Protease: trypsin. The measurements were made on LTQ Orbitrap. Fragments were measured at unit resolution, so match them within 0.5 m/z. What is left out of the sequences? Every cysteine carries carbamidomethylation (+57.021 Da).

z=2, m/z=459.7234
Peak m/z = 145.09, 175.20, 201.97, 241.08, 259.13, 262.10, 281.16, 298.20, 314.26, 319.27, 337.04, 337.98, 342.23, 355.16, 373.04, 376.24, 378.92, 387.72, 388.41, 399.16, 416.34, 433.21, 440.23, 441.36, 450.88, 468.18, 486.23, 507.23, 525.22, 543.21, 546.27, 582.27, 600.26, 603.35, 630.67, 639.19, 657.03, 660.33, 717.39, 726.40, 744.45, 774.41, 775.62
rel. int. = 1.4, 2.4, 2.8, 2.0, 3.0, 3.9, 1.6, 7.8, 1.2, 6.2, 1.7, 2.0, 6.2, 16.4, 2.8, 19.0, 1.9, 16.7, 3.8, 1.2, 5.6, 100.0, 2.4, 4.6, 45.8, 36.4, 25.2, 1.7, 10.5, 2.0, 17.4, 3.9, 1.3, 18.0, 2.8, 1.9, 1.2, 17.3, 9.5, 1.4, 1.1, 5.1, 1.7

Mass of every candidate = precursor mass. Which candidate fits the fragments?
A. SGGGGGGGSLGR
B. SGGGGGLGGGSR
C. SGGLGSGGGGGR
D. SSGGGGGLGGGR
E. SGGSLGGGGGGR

(B)
Matched b and y ion counts: 13 for A, 21 for B, 9 for C, 6 for D and 10 for E.

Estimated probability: 99%
Interpreted peaks: 433.21 = y5, 450.88 = precursor-H2O^2, 468.18 = b7-H2O, 486.23 = b7, 376.24 = y4, 603.35 = y7, 546.27 = y6, 660.33 = y8, 387.72 = y10^2, 355.16 = b6-H2O, 525.22 = b8-H2O, 717.39 = y9, 298.20 = b5-H2O, 319.27 = y3, 774.41 = y10, 582.27 = b9-H2O, 262.10 = y2, 259.13 = b4, 373.04 = b6, 201.97 = b3, 175.20 = y1, 241.08 = b4-H2O, 543.21 = b8, 600.26 = b9